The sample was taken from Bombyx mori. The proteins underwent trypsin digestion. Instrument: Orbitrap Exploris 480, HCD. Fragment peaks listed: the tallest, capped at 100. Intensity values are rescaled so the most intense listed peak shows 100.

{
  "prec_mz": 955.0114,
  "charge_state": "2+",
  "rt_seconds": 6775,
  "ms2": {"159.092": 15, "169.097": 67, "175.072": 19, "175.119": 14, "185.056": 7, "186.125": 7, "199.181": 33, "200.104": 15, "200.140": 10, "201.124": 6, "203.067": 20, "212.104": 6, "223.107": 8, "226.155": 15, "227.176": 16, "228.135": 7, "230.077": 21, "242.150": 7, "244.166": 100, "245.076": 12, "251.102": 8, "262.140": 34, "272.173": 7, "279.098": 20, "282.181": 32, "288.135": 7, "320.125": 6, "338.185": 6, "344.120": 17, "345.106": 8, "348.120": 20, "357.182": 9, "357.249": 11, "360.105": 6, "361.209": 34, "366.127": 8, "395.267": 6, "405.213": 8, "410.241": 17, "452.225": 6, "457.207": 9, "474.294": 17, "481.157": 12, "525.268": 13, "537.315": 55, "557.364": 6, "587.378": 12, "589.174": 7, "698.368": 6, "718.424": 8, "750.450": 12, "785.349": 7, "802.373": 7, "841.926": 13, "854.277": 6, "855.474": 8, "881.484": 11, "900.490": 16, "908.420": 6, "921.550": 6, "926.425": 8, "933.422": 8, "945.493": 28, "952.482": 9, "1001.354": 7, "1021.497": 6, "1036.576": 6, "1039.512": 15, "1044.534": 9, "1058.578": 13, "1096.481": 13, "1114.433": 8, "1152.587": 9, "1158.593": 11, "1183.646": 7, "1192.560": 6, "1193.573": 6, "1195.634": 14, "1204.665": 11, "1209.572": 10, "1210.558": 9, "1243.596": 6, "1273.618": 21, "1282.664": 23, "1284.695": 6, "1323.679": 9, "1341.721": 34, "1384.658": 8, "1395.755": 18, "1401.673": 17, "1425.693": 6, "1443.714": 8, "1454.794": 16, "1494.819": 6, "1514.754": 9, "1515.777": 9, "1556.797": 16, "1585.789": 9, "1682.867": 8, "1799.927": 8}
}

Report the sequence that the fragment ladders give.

The precursor ion at m/z 955.0114 carries charge 2+, so its neutral mass is 1908.008 Da.

Beginning at water plus a proton (19.018), read the y ions from the C-terminus:
y2 262.140: +243.122 = a mass that would fit D + K, or R + S
y3 361.209: +99.069 = V
y4 474.294: +113.085 = L/I
y5 587.378: +113.084 = L/I
y6 750.450: +163.072 = Y
y7 881.484: +131.034 = M
y8 1044.534: +163.050 = Y
y9 1158.593: +114.059 = N
y10 1273.618: +115.025 = D
y11 1401.673: +128.055 = Q
y12 1514.754: +113.081 = L/I
y13 1585.789: +71.035 = A
Last y -> MH+ (whole peptide): 323.23 = a gap (residues unknown)

From a start of one proton (1.007), the b ions read from the N-terminal end:
b2 227.176: +226.169 = perhaps L/I + L/I
b4 395.267: +168.091 = a mass that would fit A + P

The complement of y 1585.789 lies 97.06 from b 227.176: P

Sequence with mass gaps: [gap 226.169]PALQDNYMYLLV[gap 243.122]. Read L as L or I.

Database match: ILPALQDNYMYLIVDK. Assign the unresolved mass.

Gap 226.169 -> IL (226.168)
Gap 243.122 -> DK (243.122)
Peptide mass: 1908.007 Da (calculated).

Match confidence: confident
Fragment ions: 199.181: a2; 227.176: b2; 262.140: y2; 282.181: int LPA; 361.209: y3; 395.267: b4; 410.241: int PALQ; 474.294: y4; 525.268: int PALQD; 587.378: y5; 750.450: y6; 841.926: y14²⁺; 881.484: y7; 1044.534: y8; 1158.593: y9; 1273.618: y10; 1384.658: y11-NH3; 1401.673: y11; 1514.754: y12; 1585.789: y13; 1682.867: y14
Likely co-fragmented peptide: DNNLLGTFDLTGIPPAPR (2+, m/z 956.00): 175.119: y1; 230.077: b2; 272.173: y2; 344.120: b3; 457.207: b4; 537.315: y5; 921.550: y9; 1036.576: y10; 1183.646: y11; 1284.695: y12; 1341.721: y13